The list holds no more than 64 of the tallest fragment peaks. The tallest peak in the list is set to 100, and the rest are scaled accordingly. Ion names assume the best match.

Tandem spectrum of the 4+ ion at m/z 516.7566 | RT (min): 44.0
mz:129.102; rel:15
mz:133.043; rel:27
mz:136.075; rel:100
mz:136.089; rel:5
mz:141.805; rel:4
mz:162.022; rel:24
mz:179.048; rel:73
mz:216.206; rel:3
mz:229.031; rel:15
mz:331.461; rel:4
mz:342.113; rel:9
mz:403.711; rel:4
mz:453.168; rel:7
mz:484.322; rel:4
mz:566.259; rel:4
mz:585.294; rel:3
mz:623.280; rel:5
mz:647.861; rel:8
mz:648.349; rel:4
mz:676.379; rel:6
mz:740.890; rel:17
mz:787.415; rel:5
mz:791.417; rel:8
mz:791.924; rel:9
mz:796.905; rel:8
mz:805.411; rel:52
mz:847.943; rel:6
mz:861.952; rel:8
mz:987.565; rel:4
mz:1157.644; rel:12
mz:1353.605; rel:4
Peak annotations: y1 179.048, y2 342.113, b2^2 129.102, b4 484.322, b11 1157.644, b12^2 647.861, b14^2 740.890, b15^2 805.411, b16^2 861.952, b15-NH3^2 796.905, imm. C(cam) 133.043, imm. Y 136.075
Candidates:
* KKNLDSTTVAVHGEEIYC[Carbamidomethyl]	high, 99%
Mods: carbamidomethylation on C18; Theoretical neutral mass: 2062.9994 Da; Cleavages seen: 8 of 17; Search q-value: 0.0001; Species: Homo sapiens; Measured neutral mass: 2062.997 Da; Stretches of unproven order: N3-L4, D5-V11, G13-E14

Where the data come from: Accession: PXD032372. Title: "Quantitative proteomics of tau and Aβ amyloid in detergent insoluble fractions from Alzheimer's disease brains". The sample was sourced from Homo sapiens. The sample: material: frontal cortex; clinical group: Alzheimer's disease. Cleaved with Lys-N. MS/MS on Orbitrap Eclipse, fragmentation by HCD.